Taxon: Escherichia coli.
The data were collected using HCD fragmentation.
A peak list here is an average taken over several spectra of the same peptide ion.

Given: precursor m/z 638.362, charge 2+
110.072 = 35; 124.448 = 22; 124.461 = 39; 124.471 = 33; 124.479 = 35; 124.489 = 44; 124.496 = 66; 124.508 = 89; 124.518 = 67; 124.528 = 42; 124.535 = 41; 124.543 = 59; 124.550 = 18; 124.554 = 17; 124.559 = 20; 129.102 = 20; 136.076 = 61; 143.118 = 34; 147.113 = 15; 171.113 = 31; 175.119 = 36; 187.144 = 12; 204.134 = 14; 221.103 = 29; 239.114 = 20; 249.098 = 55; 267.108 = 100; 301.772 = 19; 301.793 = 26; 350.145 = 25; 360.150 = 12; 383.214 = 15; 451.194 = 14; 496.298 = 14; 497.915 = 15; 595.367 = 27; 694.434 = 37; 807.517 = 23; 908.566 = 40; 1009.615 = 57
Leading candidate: EHTTLVVIAHR - very strong
Elemental formula: C56H94N18O16; Intensity explained: 36%; Backbone bonds with an ion: 8 of 10; Species: Escherichia coli
Labelled peaks: immonium H (110.072); y1 (175.119); a2 (239.114); b2-H2O (249.098); b2 (267.108); b3-H2O (350.145); y3 (383.214); b4-H2O (451.194); y4 (496.298); y5 (595.367); y6 (694.434); y7 (807.517); y8 (908.566); y9 (1009.615)